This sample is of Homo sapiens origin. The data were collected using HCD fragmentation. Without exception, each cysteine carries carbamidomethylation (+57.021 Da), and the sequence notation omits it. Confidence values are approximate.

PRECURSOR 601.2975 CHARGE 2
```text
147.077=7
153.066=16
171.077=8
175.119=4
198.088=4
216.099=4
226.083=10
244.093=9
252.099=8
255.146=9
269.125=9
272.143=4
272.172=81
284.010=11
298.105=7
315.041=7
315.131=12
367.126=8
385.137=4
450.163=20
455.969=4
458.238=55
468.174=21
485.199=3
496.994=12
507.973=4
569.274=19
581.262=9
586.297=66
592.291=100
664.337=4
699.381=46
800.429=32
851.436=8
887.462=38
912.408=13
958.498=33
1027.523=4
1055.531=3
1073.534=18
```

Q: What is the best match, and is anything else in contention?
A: GEGASTLQGEPR
Match confidence: almost certain, 99%

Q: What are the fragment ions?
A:
175.119  y1
216.099  a3
226.083  b3-H2O
244.093  b3
255.146  y2-NH3
272.172  y2
315.131  b4
458.238  y4
485.199  b6-H2O
569.274  y5-NH3
586.297  y5
592.291  parent-H2O++
699.381  y6
800.429  y7
887.462  y8
912.408  b10-H2O
958.498  y9

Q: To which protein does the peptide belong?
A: Drebrin (DBN1, Q16643), residues 483 to 494.

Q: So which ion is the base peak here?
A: For m/z 592.291, the assignment is parent-H2O++: the whole peptide after loss of water.